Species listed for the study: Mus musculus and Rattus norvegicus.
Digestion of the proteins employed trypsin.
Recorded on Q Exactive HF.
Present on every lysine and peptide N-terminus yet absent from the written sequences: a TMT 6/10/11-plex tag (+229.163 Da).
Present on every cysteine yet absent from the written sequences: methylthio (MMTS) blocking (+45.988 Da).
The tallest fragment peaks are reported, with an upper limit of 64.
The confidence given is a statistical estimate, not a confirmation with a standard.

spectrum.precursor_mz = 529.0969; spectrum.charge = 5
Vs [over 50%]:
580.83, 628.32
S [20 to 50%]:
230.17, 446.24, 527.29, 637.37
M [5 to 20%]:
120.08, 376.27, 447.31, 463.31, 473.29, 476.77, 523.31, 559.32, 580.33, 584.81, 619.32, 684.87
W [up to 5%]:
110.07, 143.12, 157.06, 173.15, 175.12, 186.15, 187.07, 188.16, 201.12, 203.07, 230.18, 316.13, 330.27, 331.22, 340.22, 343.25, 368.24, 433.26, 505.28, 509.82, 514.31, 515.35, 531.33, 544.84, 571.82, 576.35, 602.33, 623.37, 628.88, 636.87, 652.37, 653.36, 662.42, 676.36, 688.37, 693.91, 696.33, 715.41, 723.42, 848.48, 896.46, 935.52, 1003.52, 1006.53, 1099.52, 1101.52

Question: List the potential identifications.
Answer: TDLEKDIISDTSGEFRK, 99%

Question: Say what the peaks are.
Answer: [(580.83, "b6(2+)"), (628.32, "y9(2+)"), (446.24, "b2"), (637.37, "b7(2+)"), (230.17, "tag ion"), (527.29, "y7(2+)"), (120.08, "immonium F"), (559.32, "b3"), (684.87, "y10(2+)"), (376.27, "y1"), (584.81, "y8(2+)"), (473.29, "internal KD"), (523.31, "b5(2+)"), (476.77, "y6(2+)"), (619.32, "y9-H2O(2+)"), (602.33, "internal EKD"), (201.12, "internal IS"), (693.91, "b8(2+)"), (340.22, "y3(2+)"), (433.26, "y5(2+)"), (203.07, "internal SD"), (331.22, "b1"), (688.37, "b4"), (571.82, "b6-H2O(2+)"), (187.07, "internal GE"), (514.31, "b5-H2O(2+)"), (848.48, "y5-NH3"), (662.42, "y3-NH3"), (935.52, "y6-NH3"), (531.33, "a3"), (515.35, "y2-NH3"), (715.41, "internal DLEK")]

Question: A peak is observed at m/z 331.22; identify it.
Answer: Peak m/z 331.22 -> b1: the first residue (T), charge 1+.

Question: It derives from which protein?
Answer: Annexin A2 (Anxa2, Q07936, Rattus norvegicus), residues 153 to 169.